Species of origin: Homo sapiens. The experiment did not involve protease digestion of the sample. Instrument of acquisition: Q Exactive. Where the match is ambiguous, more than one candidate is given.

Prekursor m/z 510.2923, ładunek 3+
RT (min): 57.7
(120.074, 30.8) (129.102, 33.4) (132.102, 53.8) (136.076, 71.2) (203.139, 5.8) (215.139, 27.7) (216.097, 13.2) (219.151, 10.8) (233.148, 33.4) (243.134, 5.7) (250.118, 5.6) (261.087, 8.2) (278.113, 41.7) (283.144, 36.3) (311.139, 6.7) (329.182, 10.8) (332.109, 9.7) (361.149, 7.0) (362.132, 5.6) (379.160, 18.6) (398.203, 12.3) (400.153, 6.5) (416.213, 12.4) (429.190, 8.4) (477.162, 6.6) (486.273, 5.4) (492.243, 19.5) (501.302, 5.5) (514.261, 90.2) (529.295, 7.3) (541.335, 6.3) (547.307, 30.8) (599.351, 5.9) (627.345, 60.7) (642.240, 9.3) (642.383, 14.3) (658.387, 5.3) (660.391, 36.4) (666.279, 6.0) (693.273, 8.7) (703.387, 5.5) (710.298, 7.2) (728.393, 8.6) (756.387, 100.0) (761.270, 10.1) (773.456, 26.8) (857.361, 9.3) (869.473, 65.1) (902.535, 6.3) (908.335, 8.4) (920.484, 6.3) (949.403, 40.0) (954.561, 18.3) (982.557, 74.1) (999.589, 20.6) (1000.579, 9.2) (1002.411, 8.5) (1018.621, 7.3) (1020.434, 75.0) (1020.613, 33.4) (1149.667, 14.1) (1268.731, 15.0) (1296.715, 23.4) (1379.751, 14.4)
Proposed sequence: DRLEIELLKGETI (confidence 99%)
PTMs: none; Monoisotopic mass: 1527.8508 Da; Mass error: +2.8 ppm; Bond coverage: 7 of 12; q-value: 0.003; Neutral mass: 1527.855 Da; Order taken from the database: D1-E4, K9-E11
Fragment annotation:
(120.074, 30.8)(?) (129.102, 33.4)(?) (132.102, 53.8)(y1) (136.076, 71.2)(?) (203.139, 5.8)(?) (215.139, 27.7)(y2-18) (216.097, 13.2)(?) (219.151, 10.8)(?) (233.148, 33.4)(y2) (243.134, 5.7)(int(LE)) (250.118, 5.6)(?) (261.087, 8.2)(?) (278.113, 41.7)(?) (283.144, 36.3)(?) (311.139, 6.7)(?) (329.182, 10.8)(?) (332.109, 9.7)(?) (361.149, 7.0)(?) (362.132, 5.6)(?) (379.160, 18.6)(?) (398.203, 12.3)(?) (400.153, 6.5)(?) (416.213, 12.4)(int(KGET)) (429.190, 8.4)(?) (477.162, 6.6)(?) (486.273, 5.4)(?) (492.243, 19.5)(?) (501.302, 5.5)(?) (514.261, 90.2)(b4) (529.295, 7.3)(y5-18) (541.335, 6.3)(?) (547.307, 30.8)(y5) (599.351, 5.9)(a5) (627.345, 60.7)(b5) (642.240, 9.3)(?) (642.383, 14.3)(y6-18) (658.387, 5.3)(?) (660.391, 36.4)(y6) (666.279, 6.0)(?) (693.273, 8.7)(?) (703.387, 5.5)(?) (710.298, 7.2)(?) (728.393, 8.6)(a6) (756.387, 100.0)(b6) (761.270, 10.1)(?) (773.456, 26.8)(?) (857.361, 9.3)(?) (869.473, 65.1)(b7) (902.535, 6.3)(?) (908.335, 8.4)(?) (920.484, 6.3)(?) (949.403, 40.0)(?) (954.561, 18.3)(a8) (982.557, 74.1)(b8) (999.589, 20.6)(?) (1000.579, 9.2)(?) (1002.411, 8.5)(?) (1018.621, 7.3)(?) (1020.434, 75.0)(?) (1020.613, 33.4)(?) (1149.667, 14.1)(b10-18) (1268.731, 15.0)(?) (1296.715, 23.4)(b11) (1379.751, 14.4)(b12-18)